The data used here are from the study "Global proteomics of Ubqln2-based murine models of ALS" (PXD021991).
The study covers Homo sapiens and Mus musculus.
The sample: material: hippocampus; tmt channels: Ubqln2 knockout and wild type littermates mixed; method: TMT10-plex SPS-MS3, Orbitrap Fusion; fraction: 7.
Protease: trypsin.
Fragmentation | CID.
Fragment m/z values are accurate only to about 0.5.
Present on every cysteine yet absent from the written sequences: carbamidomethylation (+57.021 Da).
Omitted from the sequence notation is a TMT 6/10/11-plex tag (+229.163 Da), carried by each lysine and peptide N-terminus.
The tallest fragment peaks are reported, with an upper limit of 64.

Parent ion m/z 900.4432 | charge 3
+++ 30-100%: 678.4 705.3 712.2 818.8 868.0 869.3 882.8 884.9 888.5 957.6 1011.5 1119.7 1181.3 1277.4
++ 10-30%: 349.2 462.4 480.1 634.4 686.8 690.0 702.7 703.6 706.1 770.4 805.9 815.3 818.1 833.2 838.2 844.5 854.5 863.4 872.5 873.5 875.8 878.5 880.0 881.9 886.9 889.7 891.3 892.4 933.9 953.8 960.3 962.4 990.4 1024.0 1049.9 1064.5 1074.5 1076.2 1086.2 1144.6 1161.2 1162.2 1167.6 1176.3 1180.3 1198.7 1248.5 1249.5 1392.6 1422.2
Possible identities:
  GYALALSGTVDNFSDSGHSEISSR - 99%
Mods: only the fixed ones
Calculated monoisotopic mass: 2698.3037 Da
Precursor error: +1.5 ppm
Share of listed intensity explained: 36%
Bonds covered: 11 of 23
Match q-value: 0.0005
Source protein: Rap guanine nucleotide exchange factor 2 (Rapgef2, Q8CHG7)
Order not fixed by the main ion series: G1-L4, L6-G8, V10-D11, N12-S14, D15-S16, S19-E20, S22-R24
Fragment assignments: 349.2: y3, 462.4: y4, 678.4: y6, 815.3: y7, 872.5: y8, 1074.5: y10, 712.2: y13^2+, 818.8: y15^2+, 869.3: y16^2+, 634.4: b4, 705.3: b5, 962.4: b8, 1011.5: b18^2+, 1119.7: b20^2+, 1176.3: b21^2+, 933.9: b17-H2O^2+, 1144.6: b10-H2O or y11-NH3, 706.1: b5 iso1, 873.5: y8 iso1